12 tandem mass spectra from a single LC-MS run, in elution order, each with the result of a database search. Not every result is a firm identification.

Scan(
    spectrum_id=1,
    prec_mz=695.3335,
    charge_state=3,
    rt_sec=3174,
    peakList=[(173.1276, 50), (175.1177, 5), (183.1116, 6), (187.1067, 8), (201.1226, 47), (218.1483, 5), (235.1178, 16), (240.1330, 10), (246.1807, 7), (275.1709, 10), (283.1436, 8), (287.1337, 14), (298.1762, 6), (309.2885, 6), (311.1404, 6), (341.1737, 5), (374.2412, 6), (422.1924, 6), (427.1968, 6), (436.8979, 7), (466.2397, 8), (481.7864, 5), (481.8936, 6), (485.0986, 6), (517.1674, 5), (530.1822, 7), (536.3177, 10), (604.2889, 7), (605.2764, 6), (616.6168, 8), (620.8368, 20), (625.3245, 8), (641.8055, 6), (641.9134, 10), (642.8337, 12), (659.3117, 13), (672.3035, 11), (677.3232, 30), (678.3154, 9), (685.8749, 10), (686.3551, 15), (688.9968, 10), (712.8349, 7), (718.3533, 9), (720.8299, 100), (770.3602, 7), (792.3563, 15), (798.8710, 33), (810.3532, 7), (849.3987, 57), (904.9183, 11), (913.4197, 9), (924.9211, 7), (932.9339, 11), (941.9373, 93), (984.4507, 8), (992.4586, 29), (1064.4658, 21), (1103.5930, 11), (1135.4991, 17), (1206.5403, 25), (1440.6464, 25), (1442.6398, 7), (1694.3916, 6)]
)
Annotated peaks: 246.1807 is y2 +VK, 374.2412 is y3 +Q, 677.3232 is y6 +C[+58.0055]AA, 792.3563 is y7 +D, 1064.4658 is y10 +SNA, 1135.4991 is y11 +A, 1206.5403 is y12 +A, 672.3035 is y13++ +H, 1440.6464 is y14 +P, 720.8299 is y14++, 770.3602 is y15++ +V, 798.8710 is y16++ +G, 849.3987 is y17++ +T, 913.4197 is y18++ +Q, 941.9373 is y19++ +G, 992.4586 is y20++ +T, 201.1226 is b2 +VT, 904.9183 is y18-NH3++, 932.9339 is y19-H2O++, 183.1116 is b2-H2O, 240.1330 is b3-H2O, 625.3245 is b7-H2O, 466.2397 is b10-NH3++, 173.1276 is a2, 688.9968 is prec-H2O+++, 235.1178 is internal PH, 287.1337 is internal TGQ
Best candidate: VTGQTGVPHAASNADC[+58.0055]AAQVK at M+1
Probability correct: 90%
Protein: Pyrroline-5-carboxylate reductase (proC, C0CX88)

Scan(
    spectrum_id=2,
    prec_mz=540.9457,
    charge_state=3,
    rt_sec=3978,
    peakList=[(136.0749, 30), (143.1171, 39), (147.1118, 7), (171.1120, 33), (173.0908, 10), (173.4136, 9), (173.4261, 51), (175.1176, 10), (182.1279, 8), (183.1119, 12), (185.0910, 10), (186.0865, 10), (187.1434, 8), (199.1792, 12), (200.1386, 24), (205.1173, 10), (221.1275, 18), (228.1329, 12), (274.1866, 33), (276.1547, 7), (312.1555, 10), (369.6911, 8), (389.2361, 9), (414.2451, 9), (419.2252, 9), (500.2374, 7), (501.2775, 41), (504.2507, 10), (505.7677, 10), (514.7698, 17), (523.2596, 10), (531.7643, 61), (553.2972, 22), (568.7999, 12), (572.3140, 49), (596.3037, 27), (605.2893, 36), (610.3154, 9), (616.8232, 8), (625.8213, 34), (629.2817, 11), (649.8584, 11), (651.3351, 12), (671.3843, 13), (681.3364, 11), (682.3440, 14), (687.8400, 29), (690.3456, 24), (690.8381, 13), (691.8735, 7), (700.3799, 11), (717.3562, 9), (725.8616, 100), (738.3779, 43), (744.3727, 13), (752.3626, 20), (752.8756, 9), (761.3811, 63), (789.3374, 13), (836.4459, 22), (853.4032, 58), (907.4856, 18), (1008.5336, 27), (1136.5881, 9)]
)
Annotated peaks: none made
Best candidate: no reliable match

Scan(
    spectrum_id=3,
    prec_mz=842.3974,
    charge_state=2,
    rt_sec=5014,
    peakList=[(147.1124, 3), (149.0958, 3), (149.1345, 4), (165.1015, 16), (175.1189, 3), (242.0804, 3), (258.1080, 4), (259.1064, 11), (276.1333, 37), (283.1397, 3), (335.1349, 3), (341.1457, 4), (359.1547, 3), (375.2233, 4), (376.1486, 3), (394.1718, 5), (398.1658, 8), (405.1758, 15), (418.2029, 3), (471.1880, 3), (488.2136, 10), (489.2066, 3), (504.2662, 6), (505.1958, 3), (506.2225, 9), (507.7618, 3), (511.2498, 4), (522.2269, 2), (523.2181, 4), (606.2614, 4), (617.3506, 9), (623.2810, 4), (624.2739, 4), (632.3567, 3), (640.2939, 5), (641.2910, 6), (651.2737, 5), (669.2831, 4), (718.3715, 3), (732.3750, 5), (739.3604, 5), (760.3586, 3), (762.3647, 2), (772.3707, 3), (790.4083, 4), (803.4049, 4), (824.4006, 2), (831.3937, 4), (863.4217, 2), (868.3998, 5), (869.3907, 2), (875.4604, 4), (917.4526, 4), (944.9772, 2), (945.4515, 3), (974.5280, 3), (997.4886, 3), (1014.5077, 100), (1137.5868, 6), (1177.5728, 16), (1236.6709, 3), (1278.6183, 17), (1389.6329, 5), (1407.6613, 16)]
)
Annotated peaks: 147.1124 is y1 +K, 375.2233 is y3 +VE, 504.2662 is y4 +E, 617.3506 is y5 +I, 732.3750 is y6 +D, 803.4049 is y7 +A, 917.4526 is y8 +N, 1014.5077 is y9 +P, 507.7618 is y9++, 1177.5728 is y10 +Y, 1278.6183 is y11 +T, 276.1333 is b2 +FQ, 405.1758 is b3 +E, 506.2225 is b4 +T, 669.2831 is b5 +Y, 997.4886 is y9-NH3, 259.1064 is b2-NH3, 488.2136 is b4-H2O, 651.2737 is b5-H2O, 1389.6329 is b12-H2O, 641.2910 is a5, 258.1080 is internal QE, 283.1397 is internal PNA, 341.1457 is internal QET-H2O, 359.1547 is internal QET, 398.1658 is internal PNAD, 511.2498 is internal PNADI, 640.2939 is internal PNADIE
Best candidate: FQETYPNADIEVEK at M+1
Probability correct: 99%
PTMs: none | Calculated mass: 1681.7835 Da | Share of listed intensity explained: 68% | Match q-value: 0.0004 | Protein: ABC transporter, solute-binding protein (CLOSTASPAR_03726, C0D385)

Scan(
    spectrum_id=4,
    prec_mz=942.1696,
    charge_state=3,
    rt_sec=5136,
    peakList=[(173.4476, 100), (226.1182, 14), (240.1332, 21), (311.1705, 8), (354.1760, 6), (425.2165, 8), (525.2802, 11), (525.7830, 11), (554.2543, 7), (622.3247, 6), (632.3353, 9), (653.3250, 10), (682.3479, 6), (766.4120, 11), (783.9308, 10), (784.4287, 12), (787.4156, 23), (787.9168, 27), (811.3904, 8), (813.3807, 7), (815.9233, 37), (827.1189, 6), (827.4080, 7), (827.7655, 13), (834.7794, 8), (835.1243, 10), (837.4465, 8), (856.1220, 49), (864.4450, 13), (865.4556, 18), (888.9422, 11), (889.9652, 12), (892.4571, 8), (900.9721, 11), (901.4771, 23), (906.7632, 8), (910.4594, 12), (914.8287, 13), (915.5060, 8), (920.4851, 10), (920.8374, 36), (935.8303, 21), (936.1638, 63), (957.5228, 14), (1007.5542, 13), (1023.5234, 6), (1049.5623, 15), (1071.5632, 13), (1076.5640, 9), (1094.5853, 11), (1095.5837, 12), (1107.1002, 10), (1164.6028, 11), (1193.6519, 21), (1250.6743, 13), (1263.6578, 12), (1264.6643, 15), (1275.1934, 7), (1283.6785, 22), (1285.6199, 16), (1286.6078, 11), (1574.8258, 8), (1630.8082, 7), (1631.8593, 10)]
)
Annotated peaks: 622.3247 is y5, 864.4450 is y7 +EI, 1049.5623 is y9 +GK, 525.2802 is y9++, 1164.6028 is y10 +D, 1263.6578 is y11 +V, 632.3353 is y11++, 787.4156 is y15++, 815.9233 is y16++ +G, 865.4556 is y17++ +V, 900.9721 is y18++ +A, 957.5228 is y19++ +I, 1071.5632 is y21++ +EV, 1107.1002 is y22++ +A, 1283.6785 is y25++ +PQQ, 856.1220 is y25+++, 682.3479 is b6, 811.3904 is b7 +E, 910.4594 is b8 +V, 1094.5853 is b10 +IA, 1193.6519 is b11 +V, 1250.6743 is b12 +G, 783.9308 is y16-CH4SO++, 240.1332 is b2-H2O, 892.4571 is b8-H2O, 1076.5640 is b10-H2O, 935.8303 is prec-H2O+++, 936.1638 is prec-NH3+++, 226.1182 is internal PQ, 311.1705 is internal VGPG, 354.1760 is internal PQQ, 425.2165 is internal PQQA, 554.2543 is internal PQQAE, 653.3250 is internal PQQAEV, 525.7830 is y9++ isotope, 784.4287 is y16-CH4SO++ isotope, 787.9168 is y15++ isotope, 901.4771 is y18++ isotope, 1095.5837 is b10 isotope, 1264.6643 is y11 isotope
Best candidate: EKPQQAEVIAVGPGGVVDGKEITM(+15.99)QVK at M+1
Probability correct: 99%
PTMs: oxidation on M24 | Calculated mass: 2822.4848 Da | Share of listed intensity explained: 64% | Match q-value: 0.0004

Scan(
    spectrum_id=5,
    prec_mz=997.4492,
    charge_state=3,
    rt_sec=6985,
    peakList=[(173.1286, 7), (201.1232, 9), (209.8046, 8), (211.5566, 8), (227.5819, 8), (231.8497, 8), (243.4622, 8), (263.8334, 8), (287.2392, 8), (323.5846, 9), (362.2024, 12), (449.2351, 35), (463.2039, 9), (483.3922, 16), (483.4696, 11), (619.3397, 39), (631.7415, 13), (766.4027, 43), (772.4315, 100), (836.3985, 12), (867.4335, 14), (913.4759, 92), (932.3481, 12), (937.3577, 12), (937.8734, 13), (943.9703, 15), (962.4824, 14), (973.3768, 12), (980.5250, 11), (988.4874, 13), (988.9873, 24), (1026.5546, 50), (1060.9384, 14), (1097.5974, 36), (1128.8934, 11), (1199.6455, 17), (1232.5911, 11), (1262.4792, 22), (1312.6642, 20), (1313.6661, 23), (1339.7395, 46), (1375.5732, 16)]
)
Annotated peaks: 362.2024 is y4, 449.2351 is y5 +S, 619.3397 is y7 +GL, 766.4027 is y8 +F, 913.4759 is y9 +F, 1026.5546 is y10 +I, 1097.5974 is y11 +A, 1313.6661 is y13 +N[+0.9840]T, 932.3481 is b9, 1262.4792 is b12 +NTD, 631.7415 is b12++, 1375.5732 is b13 +L, 937.3577 is b18-H2O++, 937.8734 is b18-NH3++, 973.3768 is b19-NH3++, 173.1286 is internal LS-CO, 201.1232 is internal LS
Best candidate: GIASM[+15.9949]HC[+58.0055]SANTDLNGEN[+0.9840]TAIFFGLSGTGK at M+2
Probability correct: 65%
Other contenders: GIASM[+15.9949]HC[+58.0055]SANTDLN[+0.9840]GENTAIFFGLSGTGK at M+2 (prob. 25%)

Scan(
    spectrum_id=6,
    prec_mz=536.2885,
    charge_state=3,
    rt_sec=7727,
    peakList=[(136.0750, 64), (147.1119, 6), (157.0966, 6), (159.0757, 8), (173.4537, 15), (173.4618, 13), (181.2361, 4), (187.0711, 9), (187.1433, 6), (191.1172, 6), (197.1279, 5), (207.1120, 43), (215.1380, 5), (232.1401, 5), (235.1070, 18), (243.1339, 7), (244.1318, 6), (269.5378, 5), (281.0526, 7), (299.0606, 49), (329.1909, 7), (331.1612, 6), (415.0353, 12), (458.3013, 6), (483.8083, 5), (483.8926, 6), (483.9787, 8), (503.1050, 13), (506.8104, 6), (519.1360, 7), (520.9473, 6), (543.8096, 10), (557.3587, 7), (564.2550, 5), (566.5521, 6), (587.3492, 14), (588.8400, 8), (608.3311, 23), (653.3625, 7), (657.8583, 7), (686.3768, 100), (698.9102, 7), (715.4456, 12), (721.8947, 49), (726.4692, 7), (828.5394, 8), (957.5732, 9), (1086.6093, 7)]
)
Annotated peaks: 232.1401 is y2 +GR, 587.3492 is y5 +ELL, 715.4456 is y6 +K, 957.5732 is y8 +EI, 1086.6093 is y9 +E, 543.8096 is y9++, 608.3311 is y10++ +E, 657.8583 is y11++ +V, 686.3768 is y12++ +G, 721.8947 is y13++ +A, 235.1070 is b2 +YA, 207.1120 is a2, 157.0966 is internal GV, 215.1380 is internal EI-CO, 243.1339 is internal EI, 136.0750 is Y immonium
Best candidate: YAGVEEEIKELLGR at M+1
Probability correct: 99%
PTMs: none | Calculated mass: 1604.8410 Da | Share of listed intensity explained: 58% | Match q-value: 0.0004 | Protein: Cyclodeaminase/cyclohydrolase family protein (WMQ36_02340, A0ABV1D083)

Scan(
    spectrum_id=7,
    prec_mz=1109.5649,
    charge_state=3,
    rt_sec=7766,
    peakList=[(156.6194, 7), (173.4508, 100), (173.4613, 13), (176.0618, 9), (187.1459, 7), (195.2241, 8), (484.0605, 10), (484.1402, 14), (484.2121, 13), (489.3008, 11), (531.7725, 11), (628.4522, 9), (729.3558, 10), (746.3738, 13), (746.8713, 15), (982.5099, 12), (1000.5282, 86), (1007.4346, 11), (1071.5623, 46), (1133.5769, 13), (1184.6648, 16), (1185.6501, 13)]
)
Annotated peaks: 489.3008 is y5, 1000.5282 is y10, 1071.5623 is y11 +A, 1184.6648 is y12 +L, 982.5099 is y19++, 746.3738 is b13++, 746.8713 is b13++ isotope
Best candidate: VGQQTDYDKLTLEIYTN(+0.98)GTLAPDEAVSLAAK at M+1
Probability correct: 35%
Other contenders: VGQQTDYDKLTLEIYTNGTLAPDEAVSLAAK at M+2 (prob. 20%)

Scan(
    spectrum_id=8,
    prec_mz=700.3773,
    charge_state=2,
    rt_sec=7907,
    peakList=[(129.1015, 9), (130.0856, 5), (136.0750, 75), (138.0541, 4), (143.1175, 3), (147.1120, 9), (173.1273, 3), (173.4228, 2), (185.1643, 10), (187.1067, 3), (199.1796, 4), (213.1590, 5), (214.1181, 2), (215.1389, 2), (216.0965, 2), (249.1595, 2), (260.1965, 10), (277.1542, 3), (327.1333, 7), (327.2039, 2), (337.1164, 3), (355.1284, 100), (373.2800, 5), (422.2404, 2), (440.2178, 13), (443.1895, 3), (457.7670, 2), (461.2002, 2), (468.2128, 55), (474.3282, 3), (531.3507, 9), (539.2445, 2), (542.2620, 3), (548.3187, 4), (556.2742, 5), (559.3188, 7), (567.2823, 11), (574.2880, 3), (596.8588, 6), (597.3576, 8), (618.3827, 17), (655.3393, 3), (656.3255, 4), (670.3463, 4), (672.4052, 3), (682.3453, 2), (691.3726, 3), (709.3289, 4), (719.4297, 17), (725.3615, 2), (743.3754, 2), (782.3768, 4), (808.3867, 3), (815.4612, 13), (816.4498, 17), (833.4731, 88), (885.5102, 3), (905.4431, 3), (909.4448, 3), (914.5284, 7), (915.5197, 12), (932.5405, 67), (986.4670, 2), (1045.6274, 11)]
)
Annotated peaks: 147.1120 is y1 +K, 260.1965 is y2 +L, 373.2800 is y3 +I, 474.3282 is y4 +T, 531.3507 is y5 +G, 618.3827 is y6 +S, 719.4297 is y7 +T, 833.4731 is y8 +N, 932.5405 is y9 +V, 1045.6274 is y10 +L, 355.1284 is b2 +(+27.99)-YY, 468.2128 is b3 +L, 567.2823 is b4 +V, 782.3768 is b6 +NT, 129.1015 is y1-H2O, 130.0856 is y1-NH3, 815.4612 is y8-H2O, 816.4498 is y8-NH3, 914.5284 is y9-H2O, 915.5197 is y9-NH3, 457.7670 is y9-H2O++, 337.1164 is b2-H2O, 327.1333 is a2, 440.2178 is a3, 691.3726 is prec-H2O++, 185.1643 is internal LV-CO, 213.1590 is internal LV, 214.1181 is internal VN, 215.1389 is internal TI, 216.0965 is internal NT, 249.1595 is internal YL-CO, 277.1542 is internal YL, 327.2039 is internal LVN, 136.0750 is Y immonium
Best candidate: (+27.99)-YYLVNTSGTILK
Probability correct: 90%
PTMs: formylation on the N-terminus | Calculated mass: 1398.7395 Da | Share of listed intensity explained: 86% | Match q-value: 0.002 | Protein: Cell wall-binding repeat protein (CLOSTASPAR_06705, C0DBP8)

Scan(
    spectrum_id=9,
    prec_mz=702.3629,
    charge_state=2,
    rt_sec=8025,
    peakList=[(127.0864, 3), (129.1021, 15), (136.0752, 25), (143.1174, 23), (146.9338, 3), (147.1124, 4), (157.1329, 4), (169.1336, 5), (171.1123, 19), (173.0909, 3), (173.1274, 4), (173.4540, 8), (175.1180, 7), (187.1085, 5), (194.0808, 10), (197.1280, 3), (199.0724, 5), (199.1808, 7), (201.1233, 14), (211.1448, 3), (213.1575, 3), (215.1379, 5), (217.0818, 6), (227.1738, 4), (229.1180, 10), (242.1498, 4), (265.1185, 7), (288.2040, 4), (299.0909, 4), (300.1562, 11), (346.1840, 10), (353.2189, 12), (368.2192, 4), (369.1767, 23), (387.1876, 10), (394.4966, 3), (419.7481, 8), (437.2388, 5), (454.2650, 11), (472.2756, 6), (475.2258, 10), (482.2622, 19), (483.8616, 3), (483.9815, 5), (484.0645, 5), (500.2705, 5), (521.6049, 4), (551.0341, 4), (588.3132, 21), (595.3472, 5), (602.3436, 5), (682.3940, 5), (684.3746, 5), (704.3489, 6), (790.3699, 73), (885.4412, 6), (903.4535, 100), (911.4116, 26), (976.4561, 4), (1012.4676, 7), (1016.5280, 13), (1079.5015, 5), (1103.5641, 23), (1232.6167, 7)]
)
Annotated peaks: 175.1180 is y1 +R, 346.1840 is y3 +NG, 475.2258 is y4 +E, 588.3132 is y5 +L, 790.3699 is y7 +SD, 903.4535 is y8 +L, 1016.5280 is y9 +I, 1103.5641 is y10 +S, 1232.6167 is y11 +E, 171.1123 is b2 +GL, 300.1562 is b3 +E, 387.1876 is b4 +S, 500.2705 is b5 +I, 885.4412 is y8-H2O, 369.1767 is b4-H2O, 482.2622 is b5-H2O, 595.3472 is b6-H2O, 143.1174 is a2, 472.2756 is a5, 173.1274 is internal SI-CO, 199.0724 is internal ES-H2O, 199.1808 is internal IL-CO, 201.1233 is internal SI, 217.0818 is internal ES, 227.1738 is internal IL, 229.1180 is internal DL
Best candidate: GLESILSDLENGR at M+1
Probability correct: 99%
PTMs: none | Calculated mass: 1401.7100 Da | Share of listed intensity explained: 65% | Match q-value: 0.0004 | Protein: Argininosuccinate lyase (argH, A0ABV1DAP3)

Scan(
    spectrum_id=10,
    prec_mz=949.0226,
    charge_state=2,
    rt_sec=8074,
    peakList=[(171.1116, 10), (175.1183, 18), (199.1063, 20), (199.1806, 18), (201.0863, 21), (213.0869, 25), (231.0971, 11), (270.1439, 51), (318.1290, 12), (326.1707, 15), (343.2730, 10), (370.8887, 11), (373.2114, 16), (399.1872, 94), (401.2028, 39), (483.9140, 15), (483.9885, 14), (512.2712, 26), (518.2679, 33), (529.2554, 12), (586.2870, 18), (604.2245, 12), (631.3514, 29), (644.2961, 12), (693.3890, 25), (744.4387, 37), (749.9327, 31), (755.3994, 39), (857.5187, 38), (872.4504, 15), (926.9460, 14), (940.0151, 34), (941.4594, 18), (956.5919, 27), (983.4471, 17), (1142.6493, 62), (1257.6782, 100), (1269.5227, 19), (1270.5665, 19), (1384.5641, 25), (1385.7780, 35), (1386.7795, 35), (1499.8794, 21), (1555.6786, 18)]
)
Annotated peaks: 175.1183 is y1 +R, 518.2679 is y4 +QNT, 631.3514 is y5 +L, 744.4387 is y6 +L, 857.5187 is y7 +L, 956.5919 is y8 +V, 1142.6493 is y10 +GE, 1257.6782 is y11 +D, 1385.7780 is y12 +K, 693.3890 is y12++, 749.9327 is y13++ +L, 199.1063 is b2 +(+27.99)-VA, 270.1439 is b3 +A, 399.1872 is b4 +E, 512.2712 is b5 +L, 755.3994 is b7 +KD, 941.4594 is b9 +GE, 171.1116 is a2, 940.0151 is prec-H2O++, 201.0863 is internal AE, 1386.7795 is y12 isotope
Best candidate: (+27.99)-VAAELKDGEVLLLQNTR
Probability correct: 90%
PTMs: formylation on the N-terminus | Calculated mass: 1896.0316 Da | Share of listed intensity explained: 67% | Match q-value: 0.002

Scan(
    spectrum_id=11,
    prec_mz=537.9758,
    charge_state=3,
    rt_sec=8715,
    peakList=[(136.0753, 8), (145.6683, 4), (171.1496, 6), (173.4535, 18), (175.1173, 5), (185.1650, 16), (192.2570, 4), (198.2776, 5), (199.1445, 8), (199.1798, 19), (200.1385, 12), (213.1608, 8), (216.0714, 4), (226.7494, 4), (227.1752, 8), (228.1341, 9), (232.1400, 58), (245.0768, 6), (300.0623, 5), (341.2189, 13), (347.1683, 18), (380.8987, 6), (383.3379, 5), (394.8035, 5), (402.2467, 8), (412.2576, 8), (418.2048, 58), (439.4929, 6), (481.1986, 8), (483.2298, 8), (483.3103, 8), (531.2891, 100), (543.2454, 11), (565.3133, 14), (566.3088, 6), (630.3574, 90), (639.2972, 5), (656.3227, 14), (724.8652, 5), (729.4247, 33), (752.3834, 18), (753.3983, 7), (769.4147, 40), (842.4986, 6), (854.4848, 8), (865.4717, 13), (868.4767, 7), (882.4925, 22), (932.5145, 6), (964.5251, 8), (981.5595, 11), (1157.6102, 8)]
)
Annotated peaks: 175.1173 is y1 +R, 232.1400 is y2 +G, 347.1683 is y3 +D, 418.2048 is y4 +A, 531.2891 is y5 +I, 630.3574 is y6 +V, 729.4247 is y7 +V, 842.4986 is y8 +I, 1157.6102 is y11 +ADE, 227.1752 is b2 +IL, 341.2189 is b3 +N, 769.4147 is b7, 882.4925 is b8 +I, 981.5595 is b9 +V, 752.3834 is b7-NH3, 865.4717 is b8-NH3, 964.5251 is b9-NH3, 199.1798 is a2, 171.1496 is internal VV-CO, 185.1650 is internal IV-CO, 199.1445 is internal VV, 200.1385 is internal LN-CO, 213.1608 is internal IV, 228.1341 is internal LN, 245.0768 is internal DE, 412.2576 is internal LNIA
Best candidate: ILNIADEIVVIADGR at M+1
Probability correct: 99%
PTMs: none | Calculated mass: 1609.9039 Da | Share of listed intensity explained: 76% | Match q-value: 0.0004

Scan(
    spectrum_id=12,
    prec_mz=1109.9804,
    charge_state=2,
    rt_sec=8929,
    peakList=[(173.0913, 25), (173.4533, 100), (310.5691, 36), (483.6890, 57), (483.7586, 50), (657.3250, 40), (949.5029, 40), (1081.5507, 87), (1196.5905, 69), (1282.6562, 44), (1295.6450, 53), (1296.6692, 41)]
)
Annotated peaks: 657.3250 is y5, 1081.5507 is y9, 1196.5905 is y10 +D, 1295.6450 is y11 +V
Best candidate: AC[+58.0055]QDN[+0.9840]GFEVDPEVVDFFTK
Probability correct: 55%

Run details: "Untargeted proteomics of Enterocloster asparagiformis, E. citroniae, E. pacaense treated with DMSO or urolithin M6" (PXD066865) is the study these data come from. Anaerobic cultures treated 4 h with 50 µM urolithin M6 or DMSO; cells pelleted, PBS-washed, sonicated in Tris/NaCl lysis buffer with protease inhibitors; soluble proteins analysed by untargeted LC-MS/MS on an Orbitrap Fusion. The sample: material: cell lysate; treatment: vehicle (DMSO); time: 4 h. Protease used: trypsin. Source instrument: Orbitrap Fusion.